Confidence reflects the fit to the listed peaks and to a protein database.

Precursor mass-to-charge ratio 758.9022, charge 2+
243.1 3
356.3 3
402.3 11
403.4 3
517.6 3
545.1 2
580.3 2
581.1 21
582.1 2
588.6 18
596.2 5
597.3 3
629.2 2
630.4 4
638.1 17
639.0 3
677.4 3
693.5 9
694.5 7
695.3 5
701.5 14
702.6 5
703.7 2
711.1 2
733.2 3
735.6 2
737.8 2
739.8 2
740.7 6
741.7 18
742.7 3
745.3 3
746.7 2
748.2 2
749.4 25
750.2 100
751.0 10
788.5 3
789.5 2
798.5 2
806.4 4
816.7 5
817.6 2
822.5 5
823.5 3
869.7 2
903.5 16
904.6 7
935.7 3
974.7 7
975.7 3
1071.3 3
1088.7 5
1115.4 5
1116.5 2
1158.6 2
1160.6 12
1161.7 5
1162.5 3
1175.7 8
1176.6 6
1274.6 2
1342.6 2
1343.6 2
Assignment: ELVSNASDALDKVR
Assignment confidence: 0.99
Mods: none
Precursor mass error: +0.4 ppm
Bond coverage: 8 of 13
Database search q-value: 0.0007
Precursor neutral mass: 1515.790 Da
Order not fixed by the main ion series: E1-L2, S7-D8, L10-D11, K12-R14
Peak labels: {"402.3": "y3", "630.4": "y5", "701.5": "y6", "903.5": "y8", "974.7": "y9", "1088.7": "y10", "1175.7": "y11", "588.6": "y11++", "638.1": "y12++", "243.1": "b2", "1115.4": "b11", "1158.6": "y11-NH3", "750.2": "prec-H2O++", "403.4": "y3 M+1", "702.6": "y6 M+1", "904.6": "y8 M+1", "975.7": "y9 M+1", "1116.5": "b11 M+1", "1176.6": "y11 M+1"}

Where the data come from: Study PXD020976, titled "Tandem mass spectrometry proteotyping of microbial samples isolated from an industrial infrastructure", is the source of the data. Proteolysis: trypsin. Tandem mass spectra were obtained on LTQ Orbitrap. Fragments were measured at unit resolution, so match them within 0.5 m/z.